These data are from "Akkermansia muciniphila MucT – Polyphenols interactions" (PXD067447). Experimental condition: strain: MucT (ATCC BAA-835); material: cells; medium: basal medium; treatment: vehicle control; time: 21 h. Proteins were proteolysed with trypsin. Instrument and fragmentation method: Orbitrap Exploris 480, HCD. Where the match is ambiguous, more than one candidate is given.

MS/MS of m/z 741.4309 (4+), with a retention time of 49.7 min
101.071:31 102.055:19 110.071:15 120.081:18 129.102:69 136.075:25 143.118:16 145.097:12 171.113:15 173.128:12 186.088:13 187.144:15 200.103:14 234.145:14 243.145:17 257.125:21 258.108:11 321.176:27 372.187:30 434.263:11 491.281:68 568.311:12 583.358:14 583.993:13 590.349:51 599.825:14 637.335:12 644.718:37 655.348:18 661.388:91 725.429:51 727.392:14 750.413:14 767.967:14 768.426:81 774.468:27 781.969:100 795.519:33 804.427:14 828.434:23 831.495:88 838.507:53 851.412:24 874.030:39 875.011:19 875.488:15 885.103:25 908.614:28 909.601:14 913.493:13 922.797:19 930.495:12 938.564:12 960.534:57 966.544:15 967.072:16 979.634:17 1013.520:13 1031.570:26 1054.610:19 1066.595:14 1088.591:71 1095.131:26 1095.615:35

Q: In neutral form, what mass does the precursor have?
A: The expression (m/z − 1.00728) × 4 evaluates to 2961.694 Da.

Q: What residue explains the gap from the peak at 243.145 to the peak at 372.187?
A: Gap: 129.042 | Match: glutamate (E) | Residue mass: 129.043

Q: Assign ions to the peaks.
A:
- y2, 234.145
- y3, 321.176
- y4, 434.263
- y5, 491.281
- y6, 590.349
- y7, 661.388
- y8, 774.468
- y9, 831.495
- y10, 960.534
- y11, 1031.570
- y12, 1088.591
- b2, 243.145
- b3, 372.187
- b5, 568.311
- b6, 655.348
- b7, 768.426
- b13^2+, 725.429
- b14^2+, 781.969
- b15^2+, 838.507
- b16^2+, 874.030
- b18^3+, 644.718
- b20^2+, 1066.595
- b21^2+, 1095.131
- y1-18, 129.102
- y13-18^2+, 599.825
- b6-18, 637.335
- b7-18, 750.413
- internal GI-28, 143.118
- internal GI, 171.113
- internal QG, 186.088
- internal AQ, 200.103
- internal AQG, 257.125
- internal GAE, 258.108
- immonium Q, 101.071
- immonium E, 102.055
- immonium F, 120.081

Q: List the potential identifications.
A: NKEPVSLPVKFPLLLAQGAEGIAVGLSSK
Certainty: almost certain

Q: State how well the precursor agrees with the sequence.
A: The calculated value is m/z 741.4298, and the resulting error is +1.4 ppm.